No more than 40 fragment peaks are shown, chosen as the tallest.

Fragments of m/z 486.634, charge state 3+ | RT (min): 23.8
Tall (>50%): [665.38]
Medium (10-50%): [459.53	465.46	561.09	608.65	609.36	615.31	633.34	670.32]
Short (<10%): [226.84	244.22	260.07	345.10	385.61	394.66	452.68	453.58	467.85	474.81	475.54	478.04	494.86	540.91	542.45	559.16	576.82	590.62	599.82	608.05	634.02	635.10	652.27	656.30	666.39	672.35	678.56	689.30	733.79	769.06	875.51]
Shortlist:
  KLVELSVKGM[+15.9949]LPK (99%)
Modifications: oxidation on M10
Formula: C66H120N16O18S
Theoretical neutral mass: 1456.8687 Da
Bond coverage: 9 of 12
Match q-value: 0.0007
Protein: Large ribosomal subunit protein uL13 (rplM, A0A2T5IHD5)
Species: Trichococcus patagoniensis
Measured neutral mass: 1456.880 Da
Residues whose order the peaks leave open: G9-L11, P12-K13
Assigned peaks:
y12++ 665.38
y11++ 608.65
y5 561.09
b6 670.32
y9++ 494.86
y6 689.30
y6++ 345.10
y10++ 559.16
y8 875.51
y7++ 394.66
b6-H2O 652.27
y2 244.22

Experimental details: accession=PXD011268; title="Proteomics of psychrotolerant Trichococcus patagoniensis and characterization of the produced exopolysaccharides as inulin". Sampled organism(s): Trichococcus patagoniensis. Experimental condition: strain: DSM 18806T; material: cells; treatment: growth at 0 °C; extract: French press lysate, in-gel tryptic digest; fraction: gel slice d. Proteins were subjected to digestion with trypsin. Note that the data were acquired on LTQ Orbitrap with CID fragmentation. The fragment scans are low resolution (about ±0.5 m/z).